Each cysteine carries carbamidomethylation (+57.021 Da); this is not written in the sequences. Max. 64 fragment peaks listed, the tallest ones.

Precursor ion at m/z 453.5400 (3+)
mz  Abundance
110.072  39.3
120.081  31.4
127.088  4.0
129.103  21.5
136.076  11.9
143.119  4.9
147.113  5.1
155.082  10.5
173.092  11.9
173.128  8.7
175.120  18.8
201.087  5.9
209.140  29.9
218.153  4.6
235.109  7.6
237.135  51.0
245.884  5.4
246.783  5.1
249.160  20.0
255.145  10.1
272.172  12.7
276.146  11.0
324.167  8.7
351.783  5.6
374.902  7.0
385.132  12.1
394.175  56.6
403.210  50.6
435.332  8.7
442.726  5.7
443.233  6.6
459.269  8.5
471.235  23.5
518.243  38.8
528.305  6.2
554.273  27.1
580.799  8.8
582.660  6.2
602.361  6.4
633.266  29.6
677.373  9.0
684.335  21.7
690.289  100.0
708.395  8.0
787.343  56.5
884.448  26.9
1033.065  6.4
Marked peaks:
110.07  imm H
120.08  imm F
127.09  internal PG-CO
155.08  internal PG
175.12  y1
209.14  a2
235.11  internal SF
237.14  b2
255.15  y2-NH3
272.17  y2
324.17  b3
394.18  y7^2
403.21  y3
471.24  b4
518.24  y4
554.27  b5-H2O
633.27  y5
690.29  y6
787.34  y7
Proposed sequence: HVSFTPGDDMPR
Estimated probability: 90%
Mass error: -7.6 ppm | Share of listed intensity explained: 69% | Organism: Homo sapiens | Residues the ladder does not order: H1-V2

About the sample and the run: Taxon: Homo sapiens. Digestion: trypsin. Frag. method: HCD.